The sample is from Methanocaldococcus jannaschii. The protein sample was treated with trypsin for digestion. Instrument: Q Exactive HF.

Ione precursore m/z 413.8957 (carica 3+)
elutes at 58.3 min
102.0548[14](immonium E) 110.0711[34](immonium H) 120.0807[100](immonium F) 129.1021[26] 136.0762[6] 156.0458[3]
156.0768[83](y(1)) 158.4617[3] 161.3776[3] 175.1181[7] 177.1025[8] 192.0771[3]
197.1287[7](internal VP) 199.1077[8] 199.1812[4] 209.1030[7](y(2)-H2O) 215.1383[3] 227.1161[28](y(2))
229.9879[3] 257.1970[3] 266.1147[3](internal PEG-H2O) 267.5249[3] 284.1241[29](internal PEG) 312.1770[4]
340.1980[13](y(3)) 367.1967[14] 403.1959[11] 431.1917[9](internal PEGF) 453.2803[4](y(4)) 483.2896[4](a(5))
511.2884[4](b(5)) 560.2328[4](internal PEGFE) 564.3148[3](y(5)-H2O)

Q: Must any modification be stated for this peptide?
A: Nope.

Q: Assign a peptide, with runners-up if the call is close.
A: KVPEGFEILAH
Confidence in the match: 99%
Alternative assignments: none

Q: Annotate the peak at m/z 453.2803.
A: m/z: 453.2803 | Ion: y(4) | Description: the last 4 residues (ILAH), charge 1+